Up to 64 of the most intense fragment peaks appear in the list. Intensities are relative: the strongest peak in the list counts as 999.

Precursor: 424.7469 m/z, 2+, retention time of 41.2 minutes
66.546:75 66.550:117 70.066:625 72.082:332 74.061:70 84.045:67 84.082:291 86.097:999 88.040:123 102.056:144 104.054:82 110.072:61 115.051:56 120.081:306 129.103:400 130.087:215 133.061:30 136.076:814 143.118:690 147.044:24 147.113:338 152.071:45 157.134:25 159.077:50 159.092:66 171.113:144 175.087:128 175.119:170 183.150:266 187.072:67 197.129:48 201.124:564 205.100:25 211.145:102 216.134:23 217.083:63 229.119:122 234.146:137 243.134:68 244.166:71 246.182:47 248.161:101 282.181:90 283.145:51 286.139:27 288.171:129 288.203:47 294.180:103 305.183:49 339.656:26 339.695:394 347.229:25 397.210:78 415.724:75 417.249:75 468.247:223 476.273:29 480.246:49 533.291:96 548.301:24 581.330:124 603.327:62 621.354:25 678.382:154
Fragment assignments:
147.113	y(1)
234.146	y(2)
397.210	y(3)
468.247	y(4)
581.330	y(5)
678.382	y(6)
339.695	y(6)++
171.113	b(2)
129.103	y(1)-H2O
130.087	y(1)-NH3
216.134	y(2)-H2O
143.118	a(2)
183.150	internal LP-CO
211.145	internal LP
282.181	internal PLA
70.066	immonium P
84.082	immonium K-NH3
86.097	immonium L/I
136.076	immonium Y
Rank 1: GLPLAYSK
How sure: confident, 99%
Alternative assignments: none
Chemical formula: C40H65N9O11; Monoisotopic mass: 847.4804 Da; Error: -1.3 ppm; Bonds covered: 6 of 7; Organism: Paracoccus denitrificans; Order not fixed by the main ion series: G1-L2

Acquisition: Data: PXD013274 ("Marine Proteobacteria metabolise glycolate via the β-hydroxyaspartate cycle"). The sample analysed here came from Paracoccus denitrificans PD1222. Sample conditions: strain: PD1222; material: cells; time: mid-exponential phase; extract: SDS lysate, tryptic peptides (SP3). The proteins had been digested by trypsin. Acquisition instrument: Q Exactive.